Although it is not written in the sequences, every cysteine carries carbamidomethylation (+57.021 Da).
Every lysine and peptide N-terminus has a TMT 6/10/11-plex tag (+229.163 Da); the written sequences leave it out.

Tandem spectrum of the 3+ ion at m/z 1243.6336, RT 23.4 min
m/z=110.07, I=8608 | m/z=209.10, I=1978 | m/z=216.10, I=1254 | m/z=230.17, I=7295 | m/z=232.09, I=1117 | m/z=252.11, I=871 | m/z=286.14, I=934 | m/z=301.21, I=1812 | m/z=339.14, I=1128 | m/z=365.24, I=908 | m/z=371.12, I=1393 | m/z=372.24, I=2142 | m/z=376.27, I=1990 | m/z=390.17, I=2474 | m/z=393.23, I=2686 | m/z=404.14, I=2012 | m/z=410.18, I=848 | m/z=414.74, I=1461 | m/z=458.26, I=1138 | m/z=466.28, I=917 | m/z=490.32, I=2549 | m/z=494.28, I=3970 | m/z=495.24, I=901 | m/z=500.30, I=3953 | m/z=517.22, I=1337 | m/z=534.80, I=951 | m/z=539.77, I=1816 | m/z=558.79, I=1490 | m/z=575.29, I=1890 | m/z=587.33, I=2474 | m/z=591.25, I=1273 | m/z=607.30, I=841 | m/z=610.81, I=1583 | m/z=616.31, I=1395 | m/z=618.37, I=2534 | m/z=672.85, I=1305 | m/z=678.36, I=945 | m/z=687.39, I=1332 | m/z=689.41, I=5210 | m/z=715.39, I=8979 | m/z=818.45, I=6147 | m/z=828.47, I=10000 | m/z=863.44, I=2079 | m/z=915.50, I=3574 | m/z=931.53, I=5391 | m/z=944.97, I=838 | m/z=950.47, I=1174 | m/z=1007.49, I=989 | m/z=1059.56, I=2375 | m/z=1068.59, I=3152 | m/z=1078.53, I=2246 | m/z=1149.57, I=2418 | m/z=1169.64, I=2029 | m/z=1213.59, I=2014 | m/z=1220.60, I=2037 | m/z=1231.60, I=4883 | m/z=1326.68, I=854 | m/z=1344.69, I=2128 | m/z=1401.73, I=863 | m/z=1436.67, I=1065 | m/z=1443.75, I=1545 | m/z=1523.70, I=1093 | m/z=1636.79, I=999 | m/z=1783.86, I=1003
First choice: AAQSQLSQGDLVVAIDGVNTDTM[Oxidation]THLEAQNK (very strong)
Formula: C151[13C]8H264N42[15N]2O56S
Precursor mass error: -8.1 ppm
Backbone bonds with an ion: 15 of 30
Measured neutral mass: 3727.879 Da
Stretches of unproven order: Q8-M23
Identified fragments: 828.47: b6, 715.39: b5, 110.07: imm. H, 230.17: whole tag, 818.45: y5, 931.53: y6, 689.41: y4, 500.30: b3, 915.50: b7, 1068.59: y7, 490.32: y2, 618.37: y3, 587.33: b4, 372.24: b2, 1169.64: y8, 376.27: y1, 301.21: b1, 687.39: a5, 216.10: int QS, 534.80: y7^2, 286.14: int GDL
Apparently also in the isolation window: YTPSGQSGAAASESLFISNHAY, charge 2, m/z 1244.09; its peaks: 390.17: y3, 494.28: b2, 591.25: y5, 678.36: b4, 863.44: b6, 950.47: b7, 1007.49: b8, 1078.53: b9, 1149.57: b10, 1220.60: b11, 1436.67: b13, 1523.70: b14, 1636.79: b15, 1783.86: b16

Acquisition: The digest was prepared with trypsin. MS/MS fragmentation: HCD.